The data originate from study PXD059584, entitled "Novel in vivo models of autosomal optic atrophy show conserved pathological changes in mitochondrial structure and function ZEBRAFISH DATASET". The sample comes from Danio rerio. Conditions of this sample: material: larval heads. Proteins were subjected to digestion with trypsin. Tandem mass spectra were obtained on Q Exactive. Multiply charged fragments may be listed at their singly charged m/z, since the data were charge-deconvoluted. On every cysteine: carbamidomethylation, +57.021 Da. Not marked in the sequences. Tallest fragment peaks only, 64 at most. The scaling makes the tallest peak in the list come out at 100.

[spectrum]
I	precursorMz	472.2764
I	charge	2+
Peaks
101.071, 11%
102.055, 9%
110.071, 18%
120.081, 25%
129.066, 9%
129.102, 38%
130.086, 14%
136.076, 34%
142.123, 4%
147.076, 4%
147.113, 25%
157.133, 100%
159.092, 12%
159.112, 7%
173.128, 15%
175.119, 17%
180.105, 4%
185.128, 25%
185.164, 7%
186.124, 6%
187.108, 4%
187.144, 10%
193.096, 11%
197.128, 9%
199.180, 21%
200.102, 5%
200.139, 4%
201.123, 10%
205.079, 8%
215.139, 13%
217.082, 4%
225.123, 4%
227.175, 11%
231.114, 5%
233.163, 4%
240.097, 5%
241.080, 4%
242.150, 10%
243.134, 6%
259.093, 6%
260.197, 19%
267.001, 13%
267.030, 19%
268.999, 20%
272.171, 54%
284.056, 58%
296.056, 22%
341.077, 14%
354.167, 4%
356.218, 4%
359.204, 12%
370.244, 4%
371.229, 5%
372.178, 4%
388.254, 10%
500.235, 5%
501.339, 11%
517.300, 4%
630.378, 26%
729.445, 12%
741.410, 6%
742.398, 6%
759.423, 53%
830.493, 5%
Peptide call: ALEELQLK (0.99)
Modified residues: none
Molecular formula: C42H74N10O14
Calculated monoisotopic mass: 942.5386 Da
Mass error: -0.4 ppm
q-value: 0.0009
From protein: Kinectin 1 (ktn1, E7F049)
Position in protein: 790-797
Measured neutral mass: 942.538 Da
Peak annotations: 101.071 imm(Q), 102.055 imm(E), 129.102 y1-H2O+, 130.086 y1-NH3+, 147.113 y1+, 157.133 a2+, 185.128 b2+, 260.197 y2+, 354.167 internal LEE-H2O, 370.244 y3-H2O+, 371.229 y3-NH3+, 372.178 internal LEE, 388.254 y3+, 500.235 internal EELQ, 501.339 y4+, 630.378 y5+, 741.410 y6-H2O+, 742.398 y6-NH3+, 759.423 y6+